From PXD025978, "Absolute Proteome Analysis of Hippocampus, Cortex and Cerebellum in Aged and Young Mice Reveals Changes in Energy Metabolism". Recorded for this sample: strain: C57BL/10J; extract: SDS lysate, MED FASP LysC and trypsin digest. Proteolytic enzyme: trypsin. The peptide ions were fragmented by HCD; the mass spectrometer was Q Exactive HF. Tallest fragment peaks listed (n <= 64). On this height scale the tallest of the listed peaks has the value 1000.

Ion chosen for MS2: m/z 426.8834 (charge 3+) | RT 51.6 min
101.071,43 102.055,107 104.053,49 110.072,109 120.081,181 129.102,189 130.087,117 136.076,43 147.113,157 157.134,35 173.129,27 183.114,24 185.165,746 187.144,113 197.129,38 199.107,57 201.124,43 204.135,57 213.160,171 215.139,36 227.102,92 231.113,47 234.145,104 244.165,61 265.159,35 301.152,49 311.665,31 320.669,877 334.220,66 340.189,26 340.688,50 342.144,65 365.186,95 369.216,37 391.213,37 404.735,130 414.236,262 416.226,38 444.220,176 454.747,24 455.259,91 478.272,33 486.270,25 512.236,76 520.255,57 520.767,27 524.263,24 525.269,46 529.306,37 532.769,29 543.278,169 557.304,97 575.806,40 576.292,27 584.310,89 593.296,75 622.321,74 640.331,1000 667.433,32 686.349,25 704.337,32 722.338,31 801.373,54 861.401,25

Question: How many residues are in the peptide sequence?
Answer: 11 amino acid residues.

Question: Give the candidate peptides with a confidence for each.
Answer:
* ARSELEDIMSK (prob. 99%)

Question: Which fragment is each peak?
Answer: y1-18 at 129.102, b4 at 444.220, y1 at 147.113, y1-17 at 130.087, Imm-E at 102.055, y2 at 234.145, b5 at 557.304, y3 at 365.186, y5 at 593.296, b7 at 801.373, Imm-M at 104.053, a4 at 416.226, a5 at 529.306, y4 at 478.272, y6 at 722.338, b6 at 686.349

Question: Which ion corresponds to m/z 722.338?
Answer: The ion observed at m/z 722.338 is y6. It represents the last 6 residues (EDIMSK), charge 1+.

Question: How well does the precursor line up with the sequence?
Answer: That is an error of -0.1 ppm, since the calculated m/z is 426.8835.

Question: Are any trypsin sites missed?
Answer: Count: 1. Location: after R2.